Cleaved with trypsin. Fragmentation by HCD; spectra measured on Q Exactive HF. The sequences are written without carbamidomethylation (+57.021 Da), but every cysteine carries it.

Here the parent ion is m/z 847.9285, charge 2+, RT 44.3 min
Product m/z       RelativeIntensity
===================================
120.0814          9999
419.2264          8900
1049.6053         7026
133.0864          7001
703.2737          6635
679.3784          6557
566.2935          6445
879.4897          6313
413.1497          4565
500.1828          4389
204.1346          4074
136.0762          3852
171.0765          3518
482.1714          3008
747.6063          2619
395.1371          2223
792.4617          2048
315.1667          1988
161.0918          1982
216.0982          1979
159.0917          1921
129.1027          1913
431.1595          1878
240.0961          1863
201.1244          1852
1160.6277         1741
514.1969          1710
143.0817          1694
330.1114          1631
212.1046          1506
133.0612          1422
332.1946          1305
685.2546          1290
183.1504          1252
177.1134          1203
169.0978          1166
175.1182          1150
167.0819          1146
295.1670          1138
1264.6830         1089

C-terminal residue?
Lysine, K.

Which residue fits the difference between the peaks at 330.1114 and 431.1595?
Peak-to-peak difference 101.0481; matches threonine (T), residue mass 101.0477.

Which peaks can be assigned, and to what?
- 120.0814: imm(F)
- 129.1027: y1-H2O
- 201.1244: internal LS
- 204.1346: y2
- 216.0982: internal SQ
- 315.1667: y3-NH3
- 330.1114: b3
- 332.1946: y3
- 413.1497: b4-H2O
- 419.2264: y4
- 431.1595: b4
- 500.1828: b5-H2O
- 566.2935: y5
- 679.3784: y6
- 685.2546: b7-H2O
- 703.2737: b7
- 792.4617: y7
- 879.4897: y8
- 1049.6053: y10
- 1160.6277: y11-NH3
- 1264.6830: y12

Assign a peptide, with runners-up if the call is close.
[Gln->pyro-Glu]-QMSTSQGLSILFSQGK (prob. 99%)

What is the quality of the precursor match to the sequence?
Taking 847.9245 as the calculated m/z, the error equals +4.7 ppm.

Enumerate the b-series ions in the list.
b3, b4 and b7.

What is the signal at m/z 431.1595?
The peak at m/z 431.1595 comes from b4, that is, the first 4 residues (QMST), charge 1+.

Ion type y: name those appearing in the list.
y2, y3, y4, y5, y6, y7, y8, y10 and y12.